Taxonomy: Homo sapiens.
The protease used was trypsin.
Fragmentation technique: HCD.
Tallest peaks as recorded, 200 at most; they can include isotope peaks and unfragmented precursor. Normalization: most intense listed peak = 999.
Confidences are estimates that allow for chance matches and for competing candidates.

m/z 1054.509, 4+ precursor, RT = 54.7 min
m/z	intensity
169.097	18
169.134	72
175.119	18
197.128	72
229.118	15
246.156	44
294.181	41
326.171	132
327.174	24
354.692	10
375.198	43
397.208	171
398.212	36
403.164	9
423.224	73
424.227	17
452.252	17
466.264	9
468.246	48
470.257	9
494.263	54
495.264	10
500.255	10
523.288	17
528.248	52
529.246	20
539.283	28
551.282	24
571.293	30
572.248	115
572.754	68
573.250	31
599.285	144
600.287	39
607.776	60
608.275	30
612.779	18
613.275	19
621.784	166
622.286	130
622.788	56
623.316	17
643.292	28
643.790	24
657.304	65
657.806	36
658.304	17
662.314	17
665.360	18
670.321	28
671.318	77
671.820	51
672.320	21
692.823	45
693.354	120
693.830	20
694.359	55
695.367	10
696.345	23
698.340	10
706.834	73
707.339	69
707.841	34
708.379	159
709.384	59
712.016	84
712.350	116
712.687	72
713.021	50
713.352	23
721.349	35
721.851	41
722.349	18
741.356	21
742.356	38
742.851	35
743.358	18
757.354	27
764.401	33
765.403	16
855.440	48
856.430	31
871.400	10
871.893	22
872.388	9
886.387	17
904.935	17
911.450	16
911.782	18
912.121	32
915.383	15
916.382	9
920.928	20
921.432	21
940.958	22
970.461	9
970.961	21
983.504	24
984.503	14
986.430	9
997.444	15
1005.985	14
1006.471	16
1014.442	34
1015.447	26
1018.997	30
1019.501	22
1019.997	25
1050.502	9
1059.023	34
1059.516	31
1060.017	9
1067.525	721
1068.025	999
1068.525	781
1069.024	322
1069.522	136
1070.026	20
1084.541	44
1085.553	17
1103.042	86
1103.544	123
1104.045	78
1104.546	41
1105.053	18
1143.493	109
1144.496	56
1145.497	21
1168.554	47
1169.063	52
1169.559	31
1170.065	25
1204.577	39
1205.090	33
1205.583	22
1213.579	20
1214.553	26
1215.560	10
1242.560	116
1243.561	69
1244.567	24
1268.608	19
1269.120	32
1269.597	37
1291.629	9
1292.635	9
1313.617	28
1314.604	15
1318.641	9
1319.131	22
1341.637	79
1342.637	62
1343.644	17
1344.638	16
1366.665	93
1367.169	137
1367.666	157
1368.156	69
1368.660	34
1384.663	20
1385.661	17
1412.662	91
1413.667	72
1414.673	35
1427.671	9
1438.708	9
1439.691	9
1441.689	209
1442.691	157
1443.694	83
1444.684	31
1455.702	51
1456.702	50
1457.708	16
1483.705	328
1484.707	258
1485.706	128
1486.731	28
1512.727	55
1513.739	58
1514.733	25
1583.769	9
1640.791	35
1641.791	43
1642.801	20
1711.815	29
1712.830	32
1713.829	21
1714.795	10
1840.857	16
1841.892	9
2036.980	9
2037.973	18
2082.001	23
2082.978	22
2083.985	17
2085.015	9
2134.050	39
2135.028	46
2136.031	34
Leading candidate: GAEEEQRDVEVVAAPVEAMAPPVEAGAAPMETQFPHVEAR - near certain
Mods: none
Formula: C181H284N50O62S2
Theoretical neutral mass: 4214.0049 Da
Bond coverage: 28 of 39
From protein: Testis-expressed protein 13A (TEX13A, Q9BXU3)
Position in protein: 192-231
Organism: Homo sapiens
Peak annotations:
y1	175.119
y2	246.156
y3	375.198
y6	708.379
y6++	354.692
y7	855.440
y8	983.504
y9	1084.541
y10	1213.579
y12	1441.689
y12++	721.349
y13	1512.727
y14	1583.769
y15	1640.791
y16	1711.815
y17	1840.857
y17++	920.928
y18++	970.461
y19	2036.980
y19++	1018.997
y20	2134.050
y20++	1067.525
y20+++	712.016
y21++	1103.042
y22++	1168.554
y24++	1268.608
y26++	1366.665
y26+++	911.450
b8	915.383
b9	1014.442
b10	1143.493
b10++	572.248
b11	1242.560
b11++	621.784
b12	1341.637
b12++	671.318
b13	1412.662
b13++	706.834
b14	1483.705
b14++	742.356
b17++	904.935
b19++	1005.985
b20	2082.001
y20-NH3++	1059.023
y35-NH3++	1841.892
b11-H2O++	612.779
b11-NH3++	613.275
b12-H2O++	662.314
b29-NH3++	1427.671
a13	1384.663
a14	1455.702
int(AP)	169.097
int(PV-CO)	169.134
int(PV)	197.128
int(VE)	229.118
int(PPV)	294.181
int(PVE)	326.171
int(APVE)	397.208
int(EAMA)	403.164
int(PPVE)	423.224
int(PPVEA)	494.263
int(PVEAM)	528.248
int(PPVEAG)	551.282
int(PVEAMA)	599.285
int(PVE) M+1	327.174
int(APVE) M+1	398.212
int(PPVE) M+1	424.227
int(PPVEA) M+1	495.264
b10++ M+1	572.754
int(PVEAMA) M+1	600.287
b11++ M+1	622.286
b11++ M+2	622.788
b12++ M+1	671.820
b12++ M+2	672.320
b13++ M+1	707.339
b13++ M+2	707.841
y6 M+1	709.384
y20+++ M+1	712.350
y20+++ M+2	712.687
y20+++ M+3	713.021
y12++ M+1	721.851
y12++ M+2	722.349
b14++ M+1	742.851
b14++ M+2	743.358
y26+++ M+1	911.782
y26+++ M+2	912.121
b8 M+1	916.382
y17++ M+1	921.432
y8 M+1	984.503
b9 M+1	1015.447
y19++ M+1	1019.501
y19++ M+2	1019.997
y20-NH3++ M+1	1059.516
y20-NH3++ M+2	1060.017
y20++ M+1	1068.025
y20++ M+2	1068.525
y20++ M+3	1069.024
y9 M+1	1085.553
y21++ M+1	1103.544
y21++ M+2	1104.045
y21++ M+3	1104.546
b10 M+1	1144.496
b10 M+2	1145.497
y22++ M+1	1169.063
y22++ M+2	1169.559
y22++ M+3	1170.065
b11 M+1	1243.561
b11 M+2	1244.567
y24++ M+1	1269.120
b12 M+1	1342.637
b12 M+2	1343.644
b12 M+3	1344.638
y26++ M+1	1367.169
y26++ M+2	1367.666
y26++ M+3	1368.156
a13 M+1	1385.661
b13 M+1	1413.667
b13 M+2	1414.673
y12 M+1	1442.691
y12 M+2	1443.694
a14 M+1	1456.702
a14 M+2	1457.708
b14 M+1	1484.707
b14 M+2	1485.706
y13 M+1	1513.739
y13 M+2	1514.733
y15 M+1	1641.791
y15 M+2	1642.801
y16 M+1	1712.830
y16 M+2	1713.829
y19 M+1	2037.973